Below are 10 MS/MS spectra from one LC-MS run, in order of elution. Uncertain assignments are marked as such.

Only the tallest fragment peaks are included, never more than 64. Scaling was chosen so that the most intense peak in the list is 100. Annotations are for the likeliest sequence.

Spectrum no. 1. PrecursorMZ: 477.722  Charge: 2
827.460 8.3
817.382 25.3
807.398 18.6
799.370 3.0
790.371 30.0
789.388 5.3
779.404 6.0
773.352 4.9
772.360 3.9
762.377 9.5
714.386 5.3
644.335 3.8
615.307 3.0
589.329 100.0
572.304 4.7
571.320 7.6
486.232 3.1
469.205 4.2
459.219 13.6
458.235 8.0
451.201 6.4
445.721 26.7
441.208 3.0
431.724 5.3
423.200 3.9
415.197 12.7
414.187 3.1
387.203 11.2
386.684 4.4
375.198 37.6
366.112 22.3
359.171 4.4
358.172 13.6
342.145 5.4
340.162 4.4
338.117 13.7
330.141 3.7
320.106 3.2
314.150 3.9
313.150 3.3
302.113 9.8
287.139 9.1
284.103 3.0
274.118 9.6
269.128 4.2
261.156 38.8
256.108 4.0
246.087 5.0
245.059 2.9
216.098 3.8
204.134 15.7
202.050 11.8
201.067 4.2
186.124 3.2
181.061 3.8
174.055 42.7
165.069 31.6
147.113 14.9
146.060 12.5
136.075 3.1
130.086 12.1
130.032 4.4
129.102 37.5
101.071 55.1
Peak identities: 147.113 = y1, 204.134 = y2, 261.156 = y3, 375.198 = y4, 589.329 = y6, 807.398 = y7, 366.112 = b2, 129.102 = y1-H2O, 130.086 = y1-NH3, 186.124 = y2-H2O, 358.172 = y4-NH3, 458.235 = y5-H2O, 459.219 = y5-NH3, 571.320 = y6-H2O, 572.304 = y6-NH3, 789.388 = y7-H2O, 790.371 = y7-NH3, 302.113 = b2-CH4SO, 415.197 = b3-CH4SO, 338.117 = a2, 451.201 = a3, 445.721 = precursor-CH4SO++, 469.205 = precursor-NH3++, 216.098 = int(TN), 330.141 = int(TNGG)
Top hit: M[Oxidation]W[Dioxidation]ITNGGK
How sure: 90%
Runners-up: n/a
Chemical formula: C40H63N11O14S

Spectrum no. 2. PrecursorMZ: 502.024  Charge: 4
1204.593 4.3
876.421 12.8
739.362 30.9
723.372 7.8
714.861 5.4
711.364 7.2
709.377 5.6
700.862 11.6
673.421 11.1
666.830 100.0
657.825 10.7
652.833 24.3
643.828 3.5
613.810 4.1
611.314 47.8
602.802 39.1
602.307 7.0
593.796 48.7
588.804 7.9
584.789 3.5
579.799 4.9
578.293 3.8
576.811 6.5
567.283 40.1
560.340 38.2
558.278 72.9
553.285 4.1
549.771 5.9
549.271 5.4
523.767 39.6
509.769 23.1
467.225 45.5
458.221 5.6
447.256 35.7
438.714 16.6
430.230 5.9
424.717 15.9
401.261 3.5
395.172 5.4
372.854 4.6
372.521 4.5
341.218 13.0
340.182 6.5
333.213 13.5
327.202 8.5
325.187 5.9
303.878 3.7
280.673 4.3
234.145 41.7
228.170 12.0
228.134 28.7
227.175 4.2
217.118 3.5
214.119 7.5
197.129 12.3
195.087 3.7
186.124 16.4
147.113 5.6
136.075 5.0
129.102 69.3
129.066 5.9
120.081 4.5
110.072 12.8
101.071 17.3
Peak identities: 234.145 = y2, 333.213 = y3, 447.256 = y4, 560.340 = y5, 280.673 = y5++, 673.421 = y6, 602.307 = b4, 739.362 = b5, 876.421 = b6, 438.714 = b6++, 467.225 = b7++, 523.767 = b8++, 567.283 = b9++, 1204.593 = b10, 602.802 = b10++, 666.830 = b11++, 723.372 = b12++, 217.118 = y2-NH3, 430.230 = y4-NH3, 458.221 = b7-H2O++, 558.278 = b9-H2O++, 593.796 = b10-H2O++, 657.825 = b11-H2O++, 714.861 = b12-NH3++, 711.364 = a5, 186.124 = int(NV-CO), 195.087 = int(HG), 214.119 = int(NV), 227.175 = int(IL), 228.134 = int(LN), 228.170 = int(VK), 327.202 = int(LNV), 341.218 = int(ILN), 101.071 = imm. Q, 110.072 = imm. H
Top hit: LRNW[Dioxidation]HHGLSAQILNVKS
How sure: 85%
Runners-up: n/a
Chemical formula: C88H141N29O25

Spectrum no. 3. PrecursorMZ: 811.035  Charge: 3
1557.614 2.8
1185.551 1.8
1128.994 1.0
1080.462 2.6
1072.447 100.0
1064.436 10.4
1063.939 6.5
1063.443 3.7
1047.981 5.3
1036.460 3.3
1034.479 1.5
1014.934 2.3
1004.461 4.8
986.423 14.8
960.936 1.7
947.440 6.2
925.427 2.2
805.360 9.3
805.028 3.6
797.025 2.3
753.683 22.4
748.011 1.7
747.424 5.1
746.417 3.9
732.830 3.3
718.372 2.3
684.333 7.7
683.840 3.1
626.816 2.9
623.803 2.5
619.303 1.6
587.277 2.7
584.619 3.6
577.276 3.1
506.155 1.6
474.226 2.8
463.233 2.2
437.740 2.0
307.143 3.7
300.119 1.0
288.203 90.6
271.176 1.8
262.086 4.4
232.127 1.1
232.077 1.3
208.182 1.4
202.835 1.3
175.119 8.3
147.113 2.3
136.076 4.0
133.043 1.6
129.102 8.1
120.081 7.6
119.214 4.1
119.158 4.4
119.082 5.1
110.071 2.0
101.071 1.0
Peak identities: 175.119 = y1, 288.203 = y2, 619.303 = y5, 718.372 = y6, 437.740 = y7++, 626.816 = y10++, 684.333 = y11++, 753.683 = y19+++, 1064.436 = b10, 1557.614 = b14, 1014.934 = b18++, 1072.447 = b19++, 1128.994 = b20++, 271.176 = y2-NH3, 925.427 = y15-NH3++, 960.936 = y16-NH3++, 1004.461 = y17-NH3++, 1047.981 = y18-NH3++, 1063.443 = b19-H2O++, 1063.939 = b19-NH3++, 805.028 = precursor-H2O+++, 805.360 = precursor-NH3+++, 120.081 = imm. F, 136.076 = imm. Y
Top hit: GDFSSANNRDN[Deamidated]TYNRVSEDLR
How sure: 50%
Runners-up: GDFSSANNRDNTYN[Deamidated]RVSEDLR [30%]
These differ only in where the modification sits.

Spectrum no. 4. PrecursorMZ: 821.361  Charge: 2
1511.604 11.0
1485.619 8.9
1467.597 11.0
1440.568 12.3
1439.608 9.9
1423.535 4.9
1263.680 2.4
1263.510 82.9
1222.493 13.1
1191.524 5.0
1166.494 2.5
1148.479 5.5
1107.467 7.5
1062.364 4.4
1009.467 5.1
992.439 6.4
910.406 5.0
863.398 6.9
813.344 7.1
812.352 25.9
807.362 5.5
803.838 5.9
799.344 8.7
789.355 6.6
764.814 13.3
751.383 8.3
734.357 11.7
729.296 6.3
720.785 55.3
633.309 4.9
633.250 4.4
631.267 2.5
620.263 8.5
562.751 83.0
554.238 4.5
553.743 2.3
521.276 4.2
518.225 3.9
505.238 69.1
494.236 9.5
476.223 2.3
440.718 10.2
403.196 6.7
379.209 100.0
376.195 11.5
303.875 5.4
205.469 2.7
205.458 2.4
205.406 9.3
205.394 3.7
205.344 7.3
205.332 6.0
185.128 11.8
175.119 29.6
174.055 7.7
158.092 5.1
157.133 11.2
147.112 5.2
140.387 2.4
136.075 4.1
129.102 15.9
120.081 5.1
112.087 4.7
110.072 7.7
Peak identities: 175.119 = y1, 379.209 = y3, 494.236 = y4, 751.383 = y6, 376.195 = y6++, 440.718 = y7++, 1009.467 = y8, 505.238 = y8++, 562.751 = y9++, 620.263 = y10++, 729.296 = y11++, 764.814 = y12++, 185.128 = b2, 403.196 = b3, 518.225 = b4, 633.250 = b5, 1148.479 = b9, 1263.510 = b10, 1467.597 = b12, 158.092 = y1-NH3, 476.223 = y4-H2O, 633.309 = y5-NH3, 734.357 = y6-NH3, 863.398 = y7-NH3, 992.439 = y8-NH3, 1107.467 = y9-NH3, 553.743 = y9-H2O++, 554.238 = y9-NH3++, 1222.493 = y10-NH3, 1440.568 = y11-NH3, 720.785 = y11-NH3++, 1511.604 = y12-NH3, 157.133 = a2, 1439.608 = a12, 812.352 = precursor-H2O++, 112.087 = imm. R-NH3, 120.081 = imm. F
Top hit: IAW[Dioxidation]DDEETRDGFR
How sure: 90%
Runners-up: n/a
Chemical formula: C69H100N20O27

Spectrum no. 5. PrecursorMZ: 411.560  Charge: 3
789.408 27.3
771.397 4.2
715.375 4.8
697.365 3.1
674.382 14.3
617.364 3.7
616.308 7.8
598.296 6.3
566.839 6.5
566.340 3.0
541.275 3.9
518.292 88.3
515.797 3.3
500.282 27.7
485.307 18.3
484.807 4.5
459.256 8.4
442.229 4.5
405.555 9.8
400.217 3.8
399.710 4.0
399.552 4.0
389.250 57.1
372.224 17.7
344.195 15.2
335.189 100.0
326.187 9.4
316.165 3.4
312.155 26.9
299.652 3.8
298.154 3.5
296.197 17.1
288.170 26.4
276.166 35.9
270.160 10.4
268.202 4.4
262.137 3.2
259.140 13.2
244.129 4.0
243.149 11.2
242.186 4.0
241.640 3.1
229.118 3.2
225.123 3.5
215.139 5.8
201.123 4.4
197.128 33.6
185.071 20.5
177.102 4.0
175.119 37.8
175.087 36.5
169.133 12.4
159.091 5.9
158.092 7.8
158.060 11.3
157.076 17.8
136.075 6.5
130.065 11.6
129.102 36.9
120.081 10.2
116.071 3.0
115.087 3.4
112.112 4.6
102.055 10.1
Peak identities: 175.119 = y1, 276.166 = y2, 389.250 = y3, 518.292 = y4, 617.364 = y5, 674.382 = y6, 789.408 = y7, 459.256 = y8++, 515.797 = y9++, 316.165 = b2, 616.308 = b5, 715.375 = b6, 158.092 = y1-NH3, 259.140 = y2-NH3, 372.224 = y3-NH3, 500.282 = y4-H2O, 771.397 = y7-H2O, 298.154 = b2-H2O, 541.275 = b4-H2O, 598.296 = b5-H2O, 299.652 = b5-H2O++, 697.365 = b6-H2O, 175.087 = a1, 288.170 = a2, 405.555 = precursor-H2O+++, 197.128 = int(LT-H2O), 201.123 = int(VE-CO), 215.139 = int(LT), 229.118 = int(VE), 242.186 = int(LK), 244.129 = int(KD), 400.217 = int(KDGV), 102.055 = imm. E, 159.091 = imm. W
Top hit: W[Oxidation]LKDGVELTR
How sure: 90%
Runners-up: n/a
Chemical formula: C55H89N15O17

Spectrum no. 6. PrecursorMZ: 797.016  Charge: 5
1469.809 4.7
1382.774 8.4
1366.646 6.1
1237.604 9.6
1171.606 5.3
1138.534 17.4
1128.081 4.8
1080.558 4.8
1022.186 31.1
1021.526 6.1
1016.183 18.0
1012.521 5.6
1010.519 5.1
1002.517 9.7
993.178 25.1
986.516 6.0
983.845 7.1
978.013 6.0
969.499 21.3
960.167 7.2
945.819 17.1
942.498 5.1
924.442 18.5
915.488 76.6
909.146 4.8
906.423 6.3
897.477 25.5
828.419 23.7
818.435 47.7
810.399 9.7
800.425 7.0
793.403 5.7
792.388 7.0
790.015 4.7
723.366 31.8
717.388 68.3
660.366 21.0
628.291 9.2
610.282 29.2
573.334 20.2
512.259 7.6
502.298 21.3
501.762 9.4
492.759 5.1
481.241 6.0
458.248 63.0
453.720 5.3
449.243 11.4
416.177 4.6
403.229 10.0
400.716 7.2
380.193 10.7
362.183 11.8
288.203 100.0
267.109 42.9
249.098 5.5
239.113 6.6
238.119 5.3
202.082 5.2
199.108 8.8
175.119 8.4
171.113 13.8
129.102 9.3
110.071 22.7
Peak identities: 175.119 = y1, 288.203 = y2, 403.229 = y3, 502.298 = y4, 573.334 = y5, 660.366 = y6, 717.388 = y7, 818.435 = y8, 915.488 = y9, 458.248 = y9++, 1002.517 = y10, 501.762 = y10++, 267.109 = b2, 380.193 = b3, 481.241 = b4, 610.282 = b5, 723.366 = b6, 362.183 = b6++, 810.399 = b7, 924.442 = b8, 512.259 = b9++, 1138.534 = b10, 1237.604 = b11, 1366.646 = b12, 945.819 = b27+++, 969.499 = b28+++, 993.178 = b29+++, 1022.186 = b30+++, 800.425 = y8-H2O, 400.716 = y8-H2O++, 897.477 = y9-H2O, 449.243 = y9-H2O++, 492.759 = y10-H2O++, 249.098 = b2-H2O, 792.388 = b7-H2O, 906.423 = b8-H2O, 453.720 = b8-H2O++, 239.113 = a2, 171.113 = int(AV), 199.108 = int(PT), 202.082 = int(SN), 416.177 = int(SNVD), 110.071 = imm. H
Top hit: HELTEISNVDVETQSGKTVIRLPSGSGAASPTGSAVDIR via the M+2 peak
How sure: 99%
Runners-up: n/a
Chemical formula: C167H280N50O62

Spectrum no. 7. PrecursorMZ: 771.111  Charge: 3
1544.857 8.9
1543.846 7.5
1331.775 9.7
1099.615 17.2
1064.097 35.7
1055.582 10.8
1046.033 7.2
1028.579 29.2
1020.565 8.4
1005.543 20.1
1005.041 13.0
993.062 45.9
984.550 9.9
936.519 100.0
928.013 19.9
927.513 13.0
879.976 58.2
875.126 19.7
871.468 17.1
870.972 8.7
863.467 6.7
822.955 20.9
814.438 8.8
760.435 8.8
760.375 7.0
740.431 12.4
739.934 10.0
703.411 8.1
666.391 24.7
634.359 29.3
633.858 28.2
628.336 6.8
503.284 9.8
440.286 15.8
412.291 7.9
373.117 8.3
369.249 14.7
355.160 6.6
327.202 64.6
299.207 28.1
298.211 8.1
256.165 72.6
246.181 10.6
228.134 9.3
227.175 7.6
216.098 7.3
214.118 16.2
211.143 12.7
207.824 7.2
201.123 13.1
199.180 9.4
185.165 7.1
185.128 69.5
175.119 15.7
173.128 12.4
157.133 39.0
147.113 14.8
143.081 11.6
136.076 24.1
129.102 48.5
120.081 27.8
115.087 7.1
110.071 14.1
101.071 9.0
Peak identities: 147.113 = y1, 246.181 = y2, 503.284 = y4, 1331.775 = y10, 666.391 = y10++, 1543.846 = y12, 822.955 = y13++, 879.976 = y14++, 936.519 = y15++, 993.062 = y16++, 1028.579 = y17++, 1064.097 = y18++, 1099.615 = y19++, 185.128 = b2, 256.165 = b3, 327.202 = b4, 440.286 = b5, 129.102 = y1-H2O, 814.438 = y13-NH3++, 870.972 = y14-H2O++, 871.468 = y14-NH3++, 927.513 = y15-H2O++, 928.013 = y15-NH3++, 984.550 = y16-NH3++, 1055.582 = y18-NH3++, 157.133 = a2, 299.207 = a4, 412.291 = a5, 115.087 = int(AA-CO), 143.081 = int(AA), 199.180 = int(IL-CO), 214.118 = int(AAA), 216.098 = int(NT), 227.175 = int(IL), 228.134 = int(LN), 298.211 = int(AIL), 369.249 = int(AAIL), 101.071 = imm. Q, 1544.857 = y12 isotope
Top hit: IAAAILNTPDLRKQW[Trp->Kynurenin]LQEVK
How sure: 80%
Runners-up: n/a

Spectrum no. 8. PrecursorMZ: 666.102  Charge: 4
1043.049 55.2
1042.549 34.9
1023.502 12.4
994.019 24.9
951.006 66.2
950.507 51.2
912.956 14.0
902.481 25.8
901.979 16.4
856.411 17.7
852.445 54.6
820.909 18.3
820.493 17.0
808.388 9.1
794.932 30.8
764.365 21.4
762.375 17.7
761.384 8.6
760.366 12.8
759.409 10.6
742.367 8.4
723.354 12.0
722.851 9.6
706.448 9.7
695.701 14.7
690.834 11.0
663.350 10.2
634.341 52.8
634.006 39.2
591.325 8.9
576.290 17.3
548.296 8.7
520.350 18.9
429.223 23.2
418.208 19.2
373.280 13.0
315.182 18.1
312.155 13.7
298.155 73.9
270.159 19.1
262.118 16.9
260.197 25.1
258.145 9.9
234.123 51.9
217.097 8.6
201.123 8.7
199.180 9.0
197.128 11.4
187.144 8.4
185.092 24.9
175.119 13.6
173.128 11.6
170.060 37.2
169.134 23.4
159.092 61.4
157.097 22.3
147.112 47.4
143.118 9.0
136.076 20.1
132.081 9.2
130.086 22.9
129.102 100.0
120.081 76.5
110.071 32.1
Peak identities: 147.112 = y1, 260.197 = y2, 373.280 = y3, 187.144 = y3++, 520.350 = y4, 706.448 = y6, 820.493 = y7, 759.409 = y13++, 794.932 = y14++, 852.445 = y15++, 901.979 = y16++, 950.507 = y17++, 634.006 = y17+++, 994.019 = y18++, 1042.549 = y19++, 315.182 = b2, 429.223 = b3, 576.290 = b4, 129.102 = y1-H2O, 130.086 = y1-NH3, 298.155 = b2-NH3, 742.367 = b6-H2O, 548.296 = a4, 157.097 = int(PS-CO), 169.134 = int(PV-CO), 185.092 = int(PS), 197.128 = int(PV), 234.123 = int(NF-CO), 262.118 = int(NF), 312.155 = int(PVD), 110.071 = imm. H, 120.081 = imm. F, 159.092 = imm. W, 634.341 = y17+++ isotope, 902.481 = y16++ isotope, 951.006 = y17++ isotope, 1043.049 = y19++ isotope
Top hit: WKNFPSPVDAAFRQ[Deamidated]GHNSVFLIK via the M+2 peak
How sure: 70%
Runners-up: WKNFPSPVDAAFRQGHN[Deamidated]SVFLIK via the M+2 peak [20%]

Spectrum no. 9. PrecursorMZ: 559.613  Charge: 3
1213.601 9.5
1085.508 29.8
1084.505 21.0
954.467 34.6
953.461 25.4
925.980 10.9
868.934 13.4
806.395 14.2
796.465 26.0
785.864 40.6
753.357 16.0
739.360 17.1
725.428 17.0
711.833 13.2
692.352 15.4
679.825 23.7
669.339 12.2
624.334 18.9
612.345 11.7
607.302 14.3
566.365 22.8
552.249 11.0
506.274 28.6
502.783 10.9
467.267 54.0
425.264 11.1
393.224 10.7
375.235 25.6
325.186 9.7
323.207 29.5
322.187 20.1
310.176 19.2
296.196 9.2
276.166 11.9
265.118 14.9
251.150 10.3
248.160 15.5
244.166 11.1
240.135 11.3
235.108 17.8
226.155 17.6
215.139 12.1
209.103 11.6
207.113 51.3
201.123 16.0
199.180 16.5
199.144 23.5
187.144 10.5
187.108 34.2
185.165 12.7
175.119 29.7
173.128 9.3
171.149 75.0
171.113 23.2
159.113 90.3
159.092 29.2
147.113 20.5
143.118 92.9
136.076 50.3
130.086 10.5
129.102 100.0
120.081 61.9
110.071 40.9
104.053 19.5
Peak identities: 175.119 = y1, 276.166 = y2, 375.235 = y3, 506.274 = y4, 692.352 = y5, 806.395 = y6, 953.461 = y7, 1084.505 = y8, 171.113 = b2, 143.118 = a2, 552.249 = int(YEKM), 104.053 = imm. M, 120.081 = imm. F, 136.076 = imm. Y, 159.092 = imm. W, 954.467 = y7 isotope, 1085.508 = y8 isotope
Top hit: AVYEKMFNWMVTR via the M+2 peak
How sure: 99%
Runners-up: n/a
Chemical formula: C77H115N19O19S2

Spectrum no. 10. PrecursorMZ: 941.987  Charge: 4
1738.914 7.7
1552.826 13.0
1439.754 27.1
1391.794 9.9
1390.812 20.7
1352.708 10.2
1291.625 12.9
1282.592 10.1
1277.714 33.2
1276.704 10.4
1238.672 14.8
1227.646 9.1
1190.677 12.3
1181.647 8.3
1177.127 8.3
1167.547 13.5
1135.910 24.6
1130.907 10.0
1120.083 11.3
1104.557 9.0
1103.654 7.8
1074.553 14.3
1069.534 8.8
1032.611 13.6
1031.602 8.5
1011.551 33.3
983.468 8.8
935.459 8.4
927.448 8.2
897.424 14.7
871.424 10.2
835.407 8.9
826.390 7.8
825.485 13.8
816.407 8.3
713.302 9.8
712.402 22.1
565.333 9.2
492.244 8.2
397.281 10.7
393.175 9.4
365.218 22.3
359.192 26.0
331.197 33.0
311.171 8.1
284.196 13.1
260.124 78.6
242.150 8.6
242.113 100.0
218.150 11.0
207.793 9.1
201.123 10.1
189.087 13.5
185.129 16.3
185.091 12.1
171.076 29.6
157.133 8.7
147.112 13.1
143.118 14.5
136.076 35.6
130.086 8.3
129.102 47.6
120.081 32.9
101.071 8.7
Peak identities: 147.112 = y1, 218.150 = y2, 365.218 = y3, 565.333 = y5, 712.402 = y6, 825.485 = y7, 1011.551 = y9, 1181.647 = y11, 1238.672 = y12, 1352.708 = y13, 1439.754 = y14, 1552.826 = y15, 1738.914 = y16, 189.087 = b2, 260.124 = b3, 359.192 = b4, 1291.625 = b24++, 129.102 = y1-H2O, 130.086 = y1-NH3, 201.123 = y2-NH3, 171.076 = b2-H2O, 242.113 = b3-H2O, 331.197 = a4, 157.133 = int(LA-CO), 185.091 = int(PS), 185.129 = int(LA), 242.150 = int(GLA), 492.244 = int(YTLN), 120.081 = imm. F, 136.076 = imm. Y
Top hit: TSAVPSPC[Carbamidomethyl]GKYYTLNGSKLWISNGGLADIFTVFAK via the M+2 peak
How sure: 75%
Runners-up: TSAVPSPC[Carbamidomethyl]GKYYTLN[Deamidated]GSKLWISNGGLADIFTVFAK via the M+1 peak [10%]
Either deamidation, or the instrument picked a heavier isotope.

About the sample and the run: Species: Homo sapiens. Conditions of this sample: material: right atrium biopsy; clinical group: mitral valve regurgitation; fraction: 6. Proteolysis: trypsin. Recorded with HCD fragmentation (instrument: Q Exactive).